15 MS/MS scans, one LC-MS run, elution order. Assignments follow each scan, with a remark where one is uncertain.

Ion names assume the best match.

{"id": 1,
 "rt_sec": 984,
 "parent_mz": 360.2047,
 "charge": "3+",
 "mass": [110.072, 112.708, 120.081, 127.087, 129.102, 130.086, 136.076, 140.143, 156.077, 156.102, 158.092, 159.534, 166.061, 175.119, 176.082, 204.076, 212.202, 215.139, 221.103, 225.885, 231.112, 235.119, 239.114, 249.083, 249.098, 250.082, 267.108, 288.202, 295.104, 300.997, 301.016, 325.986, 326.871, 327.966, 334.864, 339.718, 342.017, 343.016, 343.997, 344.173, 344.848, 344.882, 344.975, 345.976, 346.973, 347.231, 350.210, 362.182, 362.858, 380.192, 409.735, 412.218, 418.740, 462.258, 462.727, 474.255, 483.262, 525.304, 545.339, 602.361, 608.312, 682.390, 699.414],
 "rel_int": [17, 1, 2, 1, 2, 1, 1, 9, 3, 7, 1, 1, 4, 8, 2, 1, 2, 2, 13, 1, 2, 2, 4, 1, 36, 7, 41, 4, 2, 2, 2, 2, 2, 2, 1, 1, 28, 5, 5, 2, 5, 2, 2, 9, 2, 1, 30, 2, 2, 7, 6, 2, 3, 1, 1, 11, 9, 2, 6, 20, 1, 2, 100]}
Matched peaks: 175.119 y1, 288.202 y2, 545.339 y4, 602.361 y5, 699.414 y6, 350.210 y6²⁺, 418.740 y7²⁺, 483.262 y8²⁺, 380.192 b3, 158.092 y1-NH3, 682.390 y6-NH3, 474.255 y8-H2O²⁺, 362.182 b3-H2O, 215.139 a2, 235.119 int(HP), 239.114 int(EH-CO), 249.098 int(EH-H2O), 267.108 int(EH), 412.218 int(PGGK[Lactyl]), 525.304 int(PGGK[Lactyl]L), 110.072 Imm-H
Likeliest peptide: IEHPGGK[Lactyl]LR
ID confidence: 85%
Neutral mass: 1077.592 Da

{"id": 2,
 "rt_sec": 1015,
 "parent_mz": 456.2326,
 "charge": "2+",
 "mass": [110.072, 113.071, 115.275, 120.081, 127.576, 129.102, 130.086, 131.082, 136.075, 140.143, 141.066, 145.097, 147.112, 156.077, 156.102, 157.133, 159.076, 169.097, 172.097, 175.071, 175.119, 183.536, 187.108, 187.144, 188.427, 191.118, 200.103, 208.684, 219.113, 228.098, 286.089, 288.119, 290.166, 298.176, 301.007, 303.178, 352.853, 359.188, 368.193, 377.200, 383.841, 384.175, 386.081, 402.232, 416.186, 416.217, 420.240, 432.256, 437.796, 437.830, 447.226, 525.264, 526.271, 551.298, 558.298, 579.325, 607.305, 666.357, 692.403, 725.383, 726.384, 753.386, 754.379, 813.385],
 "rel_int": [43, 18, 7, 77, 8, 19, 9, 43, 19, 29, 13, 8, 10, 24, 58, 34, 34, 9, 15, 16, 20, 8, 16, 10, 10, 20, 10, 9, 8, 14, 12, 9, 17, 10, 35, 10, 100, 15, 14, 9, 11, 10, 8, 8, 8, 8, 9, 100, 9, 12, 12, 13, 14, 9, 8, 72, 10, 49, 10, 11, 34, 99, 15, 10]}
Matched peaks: 175.119 y1, 432.256 y3, 579.325 y4, 290.166 y4²⁺, 666.357 y5, 753.386 y6, 377.200 y6²⁺, 159.076 b2, 368.193 y6-H2O²⁺, 141.066 b2-H2O, 228.098 b3-H2O, 131.082 a2, 447.226 parent-H2O²⁺, 175.071 int(SS), 120.081 Imm-F
Likeliest peptide: GTSSFGK[Lactyl]R
ID confidence: 90%
Neutral mass: 910.451 Da

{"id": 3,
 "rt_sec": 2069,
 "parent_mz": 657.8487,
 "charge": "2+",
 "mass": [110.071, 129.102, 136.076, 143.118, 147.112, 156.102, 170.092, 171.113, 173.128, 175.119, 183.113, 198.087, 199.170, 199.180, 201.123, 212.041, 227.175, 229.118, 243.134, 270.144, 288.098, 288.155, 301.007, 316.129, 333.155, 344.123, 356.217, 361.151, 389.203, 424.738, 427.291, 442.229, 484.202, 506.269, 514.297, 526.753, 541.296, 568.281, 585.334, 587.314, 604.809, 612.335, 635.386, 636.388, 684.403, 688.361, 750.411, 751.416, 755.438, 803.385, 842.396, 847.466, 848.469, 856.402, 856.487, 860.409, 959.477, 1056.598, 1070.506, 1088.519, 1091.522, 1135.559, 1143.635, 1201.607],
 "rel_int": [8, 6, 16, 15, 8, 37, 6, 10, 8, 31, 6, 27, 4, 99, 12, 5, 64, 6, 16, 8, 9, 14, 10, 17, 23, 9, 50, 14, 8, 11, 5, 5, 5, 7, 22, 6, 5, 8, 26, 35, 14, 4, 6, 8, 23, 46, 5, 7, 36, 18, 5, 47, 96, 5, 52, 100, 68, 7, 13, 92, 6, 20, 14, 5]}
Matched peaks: 175.119 y1, 587.314 y4, 688.361 y5, 803.385 y6, 860.409 y7, 959.477 y8, 1088.519 y9, 1201.607 y10, 227.175 b2, 356.217 b3, 842.396 y7-H2O, 1070.506 y9-H2O, 199.180 a2, 201.123 int(EV-CO), 229.118 int(EV), 243.134 int(IE)
Likeliest peptide: IIEVGDTPK[Lactyl]DR
ID confidence: 90%
Neutral mass: 1313.683 Da

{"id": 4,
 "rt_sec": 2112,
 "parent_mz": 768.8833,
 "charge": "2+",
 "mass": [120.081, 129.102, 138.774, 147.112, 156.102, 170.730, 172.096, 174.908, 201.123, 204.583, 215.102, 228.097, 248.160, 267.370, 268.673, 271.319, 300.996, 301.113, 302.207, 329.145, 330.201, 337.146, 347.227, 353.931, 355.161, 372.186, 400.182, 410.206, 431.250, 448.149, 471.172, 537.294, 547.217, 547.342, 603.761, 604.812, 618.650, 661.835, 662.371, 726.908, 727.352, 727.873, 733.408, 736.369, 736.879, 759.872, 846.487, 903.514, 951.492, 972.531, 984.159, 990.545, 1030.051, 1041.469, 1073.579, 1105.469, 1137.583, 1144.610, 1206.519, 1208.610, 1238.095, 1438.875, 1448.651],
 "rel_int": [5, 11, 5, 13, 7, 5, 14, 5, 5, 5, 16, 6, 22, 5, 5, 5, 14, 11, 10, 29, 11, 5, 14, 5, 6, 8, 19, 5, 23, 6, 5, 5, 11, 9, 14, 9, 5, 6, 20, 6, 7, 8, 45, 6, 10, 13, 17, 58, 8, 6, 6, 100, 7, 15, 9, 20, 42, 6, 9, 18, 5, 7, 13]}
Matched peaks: 147.112 y1, 248.160 y2, 347.227 y3, 547.342 y4, 662.371 y5, 733.408 y6, 846.487 y7, 903.514 y8, 990.545 y9, 1137.583 y10, 1208.610 y11, 604.812 y11²⁺, 661.835 y12²⁺, 215.102 b2, 329.145 b3, 400.182 b4, 547.217 b5, 129.102 y1-H2O, 330.201 y3-NH3, 972.531 y9-H2O, 1073.579 y10-CH4SO, 372.186 a4, 736.879 parent-CH4SO²⁺, 759.872 parent-H2O²⁺, 201.123 int(VT), 301.113 int(DNA), 448.149 int(DNAM[Oxidation])
Likeliest peptide: VDNAM[Oxidation]SGLADK[Lactyl]VTK
ID confidence: 90%
Neutral mass: 1535.752 Da

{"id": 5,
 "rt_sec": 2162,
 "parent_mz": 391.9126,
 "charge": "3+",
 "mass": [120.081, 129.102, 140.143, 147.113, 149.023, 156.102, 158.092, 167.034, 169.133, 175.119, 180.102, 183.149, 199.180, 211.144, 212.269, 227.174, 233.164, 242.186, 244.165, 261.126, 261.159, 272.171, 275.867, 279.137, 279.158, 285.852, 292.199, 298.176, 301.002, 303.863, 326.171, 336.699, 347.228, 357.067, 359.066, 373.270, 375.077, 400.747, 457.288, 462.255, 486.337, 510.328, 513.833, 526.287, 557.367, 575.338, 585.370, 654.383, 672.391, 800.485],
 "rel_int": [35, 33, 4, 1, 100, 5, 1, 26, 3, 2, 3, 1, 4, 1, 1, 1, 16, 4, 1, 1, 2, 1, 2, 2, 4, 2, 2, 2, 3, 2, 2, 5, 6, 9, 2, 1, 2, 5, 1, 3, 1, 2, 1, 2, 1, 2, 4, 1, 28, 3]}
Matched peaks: 147.113 y1, 347.228 y2, 462.255 y3, 575.338 y4, 672.391 y5, 336.699 y5²⁺, 800.485 y6, 400.747 y6²⁺, 457.288 y7²⁺, 513.833 y8²⁺, 261.159 b2, 129.102 y1-H2O, 654.383 y5-H2O, 233.164 a2, 326.171 int(PID), 526.287 int(PIDK[Lactyl]), 120.081 Imm-F
Likeliest peptide: FIIKPIDK[Lactyl]K
ID confidence: 90%
Neutral mass: 1172.716 Da

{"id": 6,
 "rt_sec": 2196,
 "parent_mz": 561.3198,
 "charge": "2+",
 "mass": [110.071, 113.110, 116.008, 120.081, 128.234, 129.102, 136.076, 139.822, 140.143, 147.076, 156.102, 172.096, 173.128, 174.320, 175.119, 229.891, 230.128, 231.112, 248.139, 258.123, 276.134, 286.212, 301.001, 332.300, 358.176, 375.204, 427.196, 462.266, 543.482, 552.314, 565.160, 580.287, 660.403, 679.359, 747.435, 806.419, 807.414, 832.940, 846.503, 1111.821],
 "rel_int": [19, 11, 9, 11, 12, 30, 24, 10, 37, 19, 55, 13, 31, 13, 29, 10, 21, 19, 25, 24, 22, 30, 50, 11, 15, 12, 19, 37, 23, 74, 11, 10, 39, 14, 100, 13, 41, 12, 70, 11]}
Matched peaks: 175.119 y1, 462.266 y3, 660.403 y5, 747.435 y6, 846.503 y7, 276.134 b2, 375.204 b3, 258.123 b2-H2O, 358.176 b3-NH3, 248.139 a2, 552.314 parent-H2O²⁺, 120.081 Imm-F
Likeliest peptide: QFVSVVSK[Lactyl]R
ID confidence: 90%
Neutral mass: 1120.625 Da

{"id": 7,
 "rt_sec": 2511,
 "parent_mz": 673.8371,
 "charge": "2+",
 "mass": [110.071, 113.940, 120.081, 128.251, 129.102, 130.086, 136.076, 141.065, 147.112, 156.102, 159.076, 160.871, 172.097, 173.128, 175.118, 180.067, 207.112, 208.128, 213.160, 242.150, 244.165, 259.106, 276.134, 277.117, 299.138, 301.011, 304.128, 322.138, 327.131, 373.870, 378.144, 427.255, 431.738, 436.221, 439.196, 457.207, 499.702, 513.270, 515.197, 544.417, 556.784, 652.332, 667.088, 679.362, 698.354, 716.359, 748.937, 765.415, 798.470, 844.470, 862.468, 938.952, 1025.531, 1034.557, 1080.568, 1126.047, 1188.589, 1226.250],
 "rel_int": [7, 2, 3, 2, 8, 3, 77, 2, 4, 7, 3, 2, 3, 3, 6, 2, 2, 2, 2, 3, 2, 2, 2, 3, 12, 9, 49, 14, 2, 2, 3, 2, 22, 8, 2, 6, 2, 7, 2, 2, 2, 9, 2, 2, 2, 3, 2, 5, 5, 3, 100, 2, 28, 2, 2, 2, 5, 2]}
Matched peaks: 147.112 y1, 652.332 y5, 765.415 y6, 862.468 y7, 431.738 y7²⁺, 1025.531 y8, 513.270 y8²⁺, 1188.589 y9, 159.076 b2, 322.138 b3, 129.102 y1-H2O, 130.086 y1-NH3, 798.470 y7-CH4SO, 141.065 b2-H2O, 304.128 b3-H2O, 299.138 int(YY-CO), 327.131 int(YY), 716.359 int(PLK[Lactyl]GM[Oxidation]T), 136.076 Imm-Y
Likeliest peptide: GTYYPLK[Lactyl]GM[Oxidation]TK
ID confidence: 90%
Neutral mass: 1345.660 Da

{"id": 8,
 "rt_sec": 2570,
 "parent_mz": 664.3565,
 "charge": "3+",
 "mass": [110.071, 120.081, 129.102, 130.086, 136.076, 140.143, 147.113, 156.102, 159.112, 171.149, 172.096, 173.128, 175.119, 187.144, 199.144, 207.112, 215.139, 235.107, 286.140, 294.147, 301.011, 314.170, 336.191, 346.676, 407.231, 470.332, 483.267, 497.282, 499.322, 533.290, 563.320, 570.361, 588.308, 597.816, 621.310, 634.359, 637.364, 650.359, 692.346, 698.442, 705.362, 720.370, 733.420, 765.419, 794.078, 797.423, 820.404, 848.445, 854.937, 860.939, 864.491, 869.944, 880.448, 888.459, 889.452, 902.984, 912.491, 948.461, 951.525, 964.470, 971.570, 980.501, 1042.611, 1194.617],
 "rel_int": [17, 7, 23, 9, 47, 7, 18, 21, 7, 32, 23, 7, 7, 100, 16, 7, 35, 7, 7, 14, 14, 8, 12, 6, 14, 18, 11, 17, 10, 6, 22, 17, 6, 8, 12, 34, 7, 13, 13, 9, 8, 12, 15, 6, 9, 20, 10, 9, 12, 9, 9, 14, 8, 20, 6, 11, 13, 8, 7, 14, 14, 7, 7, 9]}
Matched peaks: 147.113 y1, 294.147 y2, 407.231 y3, 563.320 y5, 634.359 y6, 797.423 y7, 888.459 y16²⁺, 215.139 b2, 637.364 b6, 765.419 b7, 864.491 b8, 951.525 b9, 533.290 b10²⁺, 129.102 y1-H2O, 130.086 y1-NH3, 499.322 y5-CH4SO, 570.361 y6-CH4SO, 733.420 y7-CH4SO, 588.308 b11-H2O²⁺, 705.362 b13-H2O²⁺, 187.144 a2, 207.112 int(YA-CO), 235.107 int(YA), 110.071 Imm-H, 136.076 Imm-Y
Likeliest peptide: TLTALHQVSNQYAGVLM[Oxidation]K picked at isotope +1
ID confidence: 99%
Neutral mass: 1990.048 Da (M+1 peak)

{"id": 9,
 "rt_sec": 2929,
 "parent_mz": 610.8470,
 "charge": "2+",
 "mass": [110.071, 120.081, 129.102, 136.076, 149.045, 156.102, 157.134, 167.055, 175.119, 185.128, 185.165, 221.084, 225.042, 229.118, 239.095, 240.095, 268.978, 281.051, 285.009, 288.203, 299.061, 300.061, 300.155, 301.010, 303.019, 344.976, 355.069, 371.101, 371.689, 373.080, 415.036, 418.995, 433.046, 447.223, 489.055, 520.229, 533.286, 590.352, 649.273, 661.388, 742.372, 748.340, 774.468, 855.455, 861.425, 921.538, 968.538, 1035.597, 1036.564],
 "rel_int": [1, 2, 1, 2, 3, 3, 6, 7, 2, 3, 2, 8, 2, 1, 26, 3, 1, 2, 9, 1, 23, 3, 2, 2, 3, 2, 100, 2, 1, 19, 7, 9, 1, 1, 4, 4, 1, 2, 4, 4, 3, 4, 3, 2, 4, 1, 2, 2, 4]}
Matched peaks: 590.352 y5, 661.388 y6, 774.468 y7, 921.538 y8, 1036.564 y9, 185.128 b2, 300.155 b3, 447.223 b4, 129.102 y1-H2O, 157.134 a2, 120.081 Imm-F
Likeliest peptide: ALDFIASK[Lactyl]GVK
ID confidence: 35%
Neutral mass: 1219.679 Da

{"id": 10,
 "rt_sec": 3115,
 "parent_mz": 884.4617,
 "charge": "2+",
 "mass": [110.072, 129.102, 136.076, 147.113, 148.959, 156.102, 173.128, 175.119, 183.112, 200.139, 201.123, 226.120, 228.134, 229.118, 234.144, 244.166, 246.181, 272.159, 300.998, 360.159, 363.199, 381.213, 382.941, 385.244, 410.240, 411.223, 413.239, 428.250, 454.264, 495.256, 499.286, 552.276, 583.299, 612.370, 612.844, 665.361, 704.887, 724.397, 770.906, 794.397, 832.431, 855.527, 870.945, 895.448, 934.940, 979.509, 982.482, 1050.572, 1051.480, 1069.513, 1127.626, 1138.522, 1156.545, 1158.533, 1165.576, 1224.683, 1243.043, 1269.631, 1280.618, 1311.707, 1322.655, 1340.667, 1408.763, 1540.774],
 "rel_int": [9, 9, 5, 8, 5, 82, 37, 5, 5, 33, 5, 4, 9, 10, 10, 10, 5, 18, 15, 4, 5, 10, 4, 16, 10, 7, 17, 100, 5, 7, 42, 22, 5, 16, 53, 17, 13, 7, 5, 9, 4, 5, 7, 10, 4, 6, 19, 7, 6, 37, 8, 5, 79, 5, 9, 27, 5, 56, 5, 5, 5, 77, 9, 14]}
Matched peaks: 147.113 y1, 234.144 y2, 381.213 y3, 495.256 y4, 552.276 y5, 665.361 y6, 794.397 y7, 895.448 y8, 982.482 y9, 1069.513 y10, 1156.545 y11, 1269.631 y12, 1340.667 y13, 1540.774 y14, 228.134 b2, 428.250 b3, 499.286 b4, 612.370 b5, 129.102 y1-H2O, 363.199 y3-H2O, 1322.655 y13-H2O, 410.240 b3-H2O, 411.223 b3-NH3, 200.139 a2, 173.128 int(LS-CO), 183.112 int(LS-H2O), 201.123 int(LS), 244.166 int(K[Lactyl]A-CO), 272.159 int(K[Lactyl]A), 385.244 int(LK[Lactyl]A)
Likeliest peptide: NLK[Lactyl]ALSSSTELGNFSK
ID confidence: 90%
Neutral mass: 1766.909 Da

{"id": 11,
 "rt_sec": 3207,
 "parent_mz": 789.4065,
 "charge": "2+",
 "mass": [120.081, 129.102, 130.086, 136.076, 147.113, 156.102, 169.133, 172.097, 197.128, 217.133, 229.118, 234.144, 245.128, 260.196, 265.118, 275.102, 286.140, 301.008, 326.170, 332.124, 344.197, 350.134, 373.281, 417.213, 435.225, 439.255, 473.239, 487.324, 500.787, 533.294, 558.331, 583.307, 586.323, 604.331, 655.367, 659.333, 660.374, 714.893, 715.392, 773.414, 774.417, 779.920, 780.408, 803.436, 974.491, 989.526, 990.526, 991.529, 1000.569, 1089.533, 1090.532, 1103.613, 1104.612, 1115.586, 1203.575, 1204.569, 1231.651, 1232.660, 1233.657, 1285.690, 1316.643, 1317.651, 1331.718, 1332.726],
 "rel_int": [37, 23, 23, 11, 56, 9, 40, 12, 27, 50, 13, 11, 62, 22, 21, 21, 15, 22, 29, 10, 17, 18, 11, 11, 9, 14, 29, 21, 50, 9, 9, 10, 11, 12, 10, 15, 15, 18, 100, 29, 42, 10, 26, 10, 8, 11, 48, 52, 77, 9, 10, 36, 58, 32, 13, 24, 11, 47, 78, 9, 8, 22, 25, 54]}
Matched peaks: 147.113 y1, 234.144 y2, 533.294 y5, 604.331 y6, 1000.569 y9, 500.787 y9²⁺, 1115.586 y10, 1285.690 y12, 350.134 b3, 974.491 b8, 129.102 y1-H2O, 130.086 y1-NH3, 586.323 y6-H2O, 275.102 b2-H2O, 332.124 b3-H2O, 265.118 a2, 780.408 parent-H2O²⁺, 286.140 int(GLD), 326.170 int(LDP), 583.307 int(PK[Lactyl]VAD), 136.076 Imm-Y
Likeliest peptide: EYGLDPK[Lactyl]VADAISK
ID confidence: 90%
Neutral mass: 1576.798 Da

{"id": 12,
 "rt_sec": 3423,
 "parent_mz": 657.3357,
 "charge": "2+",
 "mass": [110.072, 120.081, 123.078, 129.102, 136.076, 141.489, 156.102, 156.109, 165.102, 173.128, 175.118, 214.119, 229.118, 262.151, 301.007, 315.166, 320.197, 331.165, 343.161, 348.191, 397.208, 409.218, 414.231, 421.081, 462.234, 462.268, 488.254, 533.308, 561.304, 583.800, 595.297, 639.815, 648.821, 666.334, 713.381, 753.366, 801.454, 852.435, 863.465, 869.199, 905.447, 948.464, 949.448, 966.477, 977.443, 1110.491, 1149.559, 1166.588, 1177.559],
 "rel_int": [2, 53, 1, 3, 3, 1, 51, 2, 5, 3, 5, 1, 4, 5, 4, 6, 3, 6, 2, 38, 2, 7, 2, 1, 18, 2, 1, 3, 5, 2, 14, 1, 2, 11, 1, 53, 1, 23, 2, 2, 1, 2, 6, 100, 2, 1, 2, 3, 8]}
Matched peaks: 175.118 y1, 262.151 y2, 409.218 y3, 595.297 y4, 666.334 y5, 753.366 y6, 852.435 y7, 966.477 y8, 1166.588 y9, 583.800 y9²⁺, 348.191 b2, 462.234 b3, 561.304 b4, 905.447 b7, 948.464 y8-H2O, 949.448 y8-NH3, 1149.559 y9-NH3, 331.165 b2-NH3, 320.197 a2, 533.308 a4, 648.821 parent-NH3²⁺, 214.119 int(NV), 315.166 int(K[Lactyl]N), 414.231 int(K[Lactyl]NV), 120.081 Imm-F
Likeliest peptide: FK[Lactyl]NVSAWFSR
ID confidence: 90%
Neutral mass: 1312.657 Da

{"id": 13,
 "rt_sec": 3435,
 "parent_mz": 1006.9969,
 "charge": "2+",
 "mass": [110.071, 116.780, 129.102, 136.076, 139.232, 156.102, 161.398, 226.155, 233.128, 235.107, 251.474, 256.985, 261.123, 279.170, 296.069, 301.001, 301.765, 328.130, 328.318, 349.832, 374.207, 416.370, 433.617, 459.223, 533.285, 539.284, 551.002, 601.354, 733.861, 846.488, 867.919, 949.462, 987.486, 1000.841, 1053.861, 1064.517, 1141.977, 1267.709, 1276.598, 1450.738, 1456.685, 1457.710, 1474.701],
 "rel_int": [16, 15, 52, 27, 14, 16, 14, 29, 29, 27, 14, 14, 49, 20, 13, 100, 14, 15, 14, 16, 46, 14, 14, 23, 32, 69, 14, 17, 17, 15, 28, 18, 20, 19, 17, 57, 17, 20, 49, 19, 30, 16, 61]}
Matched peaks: 279.170 y2, 539.284 y4, 949.462 y8, 226.155 b2, 1064.517 b9, 1276.598 b11, 1474.701 b13, 867.919 b15²⁺, 1456.685 b13-H2O, 374.207 int(PYL), 459.223 int(PTPY), 136.076 Imm-Y
Likeliest peptide: PKPAPK[Lactyl]EEDPDPTPYLF
ID confidence: 40%
Neutral mass: 2011.979 Da

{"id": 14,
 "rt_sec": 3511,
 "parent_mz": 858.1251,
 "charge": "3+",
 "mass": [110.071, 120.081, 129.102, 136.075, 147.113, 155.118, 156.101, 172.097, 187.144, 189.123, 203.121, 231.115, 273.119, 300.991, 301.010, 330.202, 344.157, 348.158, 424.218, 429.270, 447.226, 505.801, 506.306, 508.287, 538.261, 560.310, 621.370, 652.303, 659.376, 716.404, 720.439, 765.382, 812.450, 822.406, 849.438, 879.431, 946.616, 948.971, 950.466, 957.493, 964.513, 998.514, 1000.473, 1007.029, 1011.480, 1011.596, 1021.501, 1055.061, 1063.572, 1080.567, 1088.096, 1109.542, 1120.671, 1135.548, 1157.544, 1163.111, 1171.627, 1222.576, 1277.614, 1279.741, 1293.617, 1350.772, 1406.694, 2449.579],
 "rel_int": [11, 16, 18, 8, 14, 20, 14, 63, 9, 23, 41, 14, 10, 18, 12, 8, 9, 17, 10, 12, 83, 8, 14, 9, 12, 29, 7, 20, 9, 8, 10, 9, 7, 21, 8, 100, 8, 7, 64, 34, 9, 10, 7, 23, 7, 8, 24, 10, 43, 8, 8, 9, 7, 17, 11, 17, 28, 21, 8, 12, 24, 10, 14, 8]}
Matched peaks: 147.113 y1, 424.218 y3, 538.261 y4, 652.303 y5, 765.382 y6, 822.406 y7, 879.431 y8, 950.466 y9, 1021.501 y10, 1135.548 y11, 1222.576 y12, 1293.617 y13, 1406.694 y14, 957.493 y19²⁺, 1007.029 y20²⁺, 1063.572 y21²⁺, 447.226 b3, 560.310 b4, 659.376 b5, 716.404 b6, 1279.741 b11, 1350.772 b12, 129.102 y1-H2O, 948.971 y19-NH3²⁺, 998.514 y20-NH3²⁺, 1055.061 y21-NH3²⁺, 273.119 int(ASN), 344.157 int(ASNA), 348.158 int(M[Oxidation]K[Lactyl]), 110.071 Imm-H, 136.075 Imm-Y
Likeliest peptide: VM[Oxidation]K[Lactyl]LVGVTHLLASNAAGGLNNNYK
ID confidence: 90%
Neutral mass: 2571.353 Da

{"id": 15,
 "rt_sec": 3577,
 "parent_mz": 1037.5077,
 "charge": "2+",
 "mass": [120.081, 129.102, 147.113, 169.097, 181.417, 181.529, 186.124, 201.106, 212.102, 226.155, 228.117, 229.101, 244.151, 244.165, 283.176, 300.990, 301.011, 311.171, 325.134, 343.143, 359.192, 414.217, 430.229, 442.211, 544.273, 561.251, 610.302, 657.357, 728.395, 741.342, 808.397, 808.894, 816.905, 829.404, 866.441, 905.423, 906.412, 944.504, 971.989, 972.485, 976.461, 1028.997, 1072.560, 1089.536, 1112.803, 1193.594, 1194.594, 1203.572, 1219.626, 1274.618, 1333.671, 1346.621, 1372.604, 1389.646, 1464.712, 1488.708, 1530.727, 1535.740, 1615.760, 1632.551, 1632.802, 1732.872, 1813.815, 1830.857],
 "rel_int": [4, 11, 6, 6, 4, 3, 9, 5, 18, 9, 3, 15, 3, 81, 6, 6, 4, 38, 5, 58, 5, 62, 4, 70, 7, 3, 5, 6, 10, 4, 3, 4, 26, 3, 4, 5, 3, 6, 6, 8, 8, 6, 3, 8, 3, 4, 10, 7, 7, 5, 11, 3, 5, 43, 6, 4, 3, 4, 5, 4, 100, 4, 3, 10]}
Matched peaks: 147.113 y1, 244.165 y2, 359.192 y3, 430.229 y4, 544.273 y5, 657.357 y6, 728.395 y7, 1464.712 y12, 1535.740 y13, 1632.802 y14, 816.905 y14²⁺, 866.441 y15²⁺, 971.989 y17²⁺, 229.101 b2, 343.143 b3, 442.211 b4, 610.302 b6, 1346.621 b11, 1830.857 b16, 129.102 y1-H2O, 226.155 y2-H2O, 808.397 y14-NH3²⁺, 325.134 b3-H2O, 1813.815 b16-NH3, 201.106 a2, 414.217 a4, 1028.997 parent-NH3²⁺, 169.097 int(PA), 212.102 int(PN), 311.171 int(PNV), 120.081 Imm-F, 808.894 y14-NH3²⁺ 13C, 972.485 y17²⁺ 13C
Likeliest peptide: MPNVPAM[Oxidation]NFQK[Lactyl]ALNADPK
ID confidence: 45%
Neutral mass: 2073.001 Da

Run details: The sample analysed here came from Frankliniella sp. BIOUG14947-G11. Survey of lysine lactylation across the proteome of the western flower thrips, a vector of plant viruses. Whole thrips proteins were digested and lactylated peptides were enriched with an anti-lactyllysine antibody; there are no experimental groups. Whole thrips ground in liquid nitrogen, urea lysis, TCA precipitation, trypsin digestion, anti-L-lactyllysine antibody immunoaffinity enrichment; nanoLC reversed-phase C18, 60 min gradient, Orbitrap data-dependent MS/MS (HCD). Sample conditions: material: whole insect; extract: anti-lactyllysine immunoaffinity enrichment. Proteolysis: trypsin. Fragmentation by HCD; spectra measured on Q Exactive HF.